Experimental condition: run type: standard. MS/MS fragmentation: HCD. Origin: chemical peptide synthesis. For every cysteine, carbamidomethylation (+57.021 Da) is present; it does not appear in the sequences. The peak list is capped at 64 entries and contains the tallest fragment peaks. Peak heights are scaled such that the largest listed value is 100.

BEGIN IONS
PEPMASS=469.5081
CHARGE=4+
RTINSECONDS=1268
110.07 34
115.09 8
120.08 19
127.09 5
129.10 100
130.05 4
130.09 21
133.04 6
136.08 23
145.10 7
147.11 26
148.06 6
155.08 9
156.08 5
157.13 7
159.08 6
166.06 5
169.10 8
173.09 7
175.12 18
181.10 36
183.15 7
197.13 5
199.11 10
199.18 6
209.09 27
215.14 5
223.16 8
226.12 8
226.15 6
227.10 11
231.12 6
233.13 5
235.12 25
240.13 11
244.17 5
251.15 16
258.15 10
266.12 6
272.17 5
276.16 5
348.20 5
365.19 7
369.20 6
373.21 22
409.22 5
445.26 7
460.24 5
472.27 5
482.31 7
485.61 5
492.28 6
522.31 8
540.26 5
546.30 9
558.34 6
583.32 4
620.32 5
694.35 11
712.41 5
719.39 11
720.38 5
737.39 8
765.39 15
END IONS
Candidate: EPPPHLLPEKHQVPEK, probability 0.99
Mods: none
Error: -0.9 ppm
Matched intensity: 49%
Peak annotations:
| m/z | ion |
|---|---|
| 110.07 | imm(H) |
| 129.10 | y1-H2O |
| 130.09 | y1-NH3 |
| 147.11 | y1 |
| 199.11 | a2 |
| 209.09 | b2-H2O |
| 227.10 | b2 |
| 258.15 | y2-H2O |
| 276.16 | y2 |
| 348.20 | int PHL |
| 365.19 | int HQV |
| 369.20 | y6^2 |
| 373.21 | y3 |
| 445.26 | int PPHL |
| 472.27 | y4 |
| 485.61 | y12^3 |
| 540.26 | b5-H2O |
| 546.30 | y9^2 |
| 558.34 | int PPHLL |
| 583.32 | y5-NH3 |
| 719.39 | y6-H2O |
| 720.38 | y6-NH3 |
| 737.39 | y6 |